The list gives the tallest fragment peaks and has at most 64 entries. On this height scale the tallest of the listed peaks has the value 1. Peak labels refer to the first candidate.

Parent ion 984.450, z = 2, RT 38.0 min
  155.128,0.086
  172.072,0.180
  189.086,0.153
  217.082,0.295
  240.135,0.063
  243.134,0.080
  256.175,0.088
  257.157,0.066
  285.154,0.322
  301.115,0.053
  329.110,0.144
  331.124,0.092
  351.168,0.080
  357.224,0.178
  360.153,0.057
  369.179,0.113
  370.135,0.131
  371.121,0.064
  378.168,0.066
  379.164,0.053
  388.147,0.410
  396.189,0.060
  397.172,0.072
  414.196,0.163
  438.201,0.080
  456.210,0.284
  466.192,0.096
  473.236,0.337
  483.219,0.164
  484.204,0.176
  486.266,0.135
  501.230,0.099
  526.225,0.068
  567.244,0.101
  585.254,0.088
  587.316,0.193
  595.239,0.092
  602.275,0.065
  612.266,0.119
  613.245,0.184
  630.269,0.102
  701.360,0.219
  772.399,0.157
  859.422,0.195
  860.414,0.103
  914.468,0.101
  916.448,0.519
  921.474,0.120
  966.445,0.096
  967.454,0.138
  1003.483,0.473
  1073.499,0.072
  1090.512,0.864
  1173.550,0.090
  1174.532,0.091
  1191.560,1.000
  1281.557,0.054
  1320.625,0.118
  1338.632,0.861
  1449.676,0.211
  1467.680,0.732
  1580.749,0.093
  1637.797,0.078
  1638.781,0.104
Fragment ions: {"155.128": "y1+ +K(+8.01)", "256.175": "y2+ +T", "357.224": "y3+ +T", "486.266": "y4+ +E", "587.316": "y5+ +T", "701.360": "y6+ +N", "772.399": "y7+ +A", "859.422": "y8+ +S", "916.448": "y9+ +G", "1003.483": "y10+ +S", "1090.512": "y11+ +S", "1191.560": "y12+ +T", "1338.632": "y13+ +F", "1467.680": "y14+ +E", "1580.749": "y15+ +L", "1637.797": "y16+ +G", "217.082": "b2+ +SE", "331.124": "b3+ +N", "388.147": "b4+ +G", "501.230": "b5+ +L", "630.269": "b6+ +E", "1073.499": "y11-NH3+", "1173.550": "y12-H2O+", "1174.532": "y12-NH3+", "1320.625": "y13-H2O+", "1449.676": "y14-H2O+", "370.135": "b4-H2O+", "371.121": "b4-NH3+", "483.219": "b5-H2O+", "484.204": "b5-NH3+", "612.266": "b6-H2O+", "613.245": "b6-NH3+", "189.086": "a2+", "360.153": "a4+", "473.236": "a5+", "602.275": "a6+", "172.072": "int. NG", "243.134": "int. LE", "285.154": "int. NGL", "301.115": "int. ENG", "378.168": "int. EFT", "414.196": "int. ENGL"}
Leading candidate: SENGLEFTSSGSANTETTK(+8.01)
Confidence: firm, 99%
Runners-up: nothing close
Monoisotopic mass: 1966.8847 Da; Explained intensity: 82%; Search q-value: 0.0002; Precursor neutral mass: 1966.885 Da; Residues the ladder does not order: S1-E2

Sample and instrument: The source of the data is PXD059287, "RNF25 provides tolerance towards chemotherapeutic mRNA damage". Organism: Homo sapiens. Sample details: strain: HAP1; material: cells; dose: 5 µM; time: 4 hours; extract: diGly (ubiquitin remnant) peptide enrichment. enzyme=trypsin. Instrument: Q Exactive Plus; fragmentation: HCD.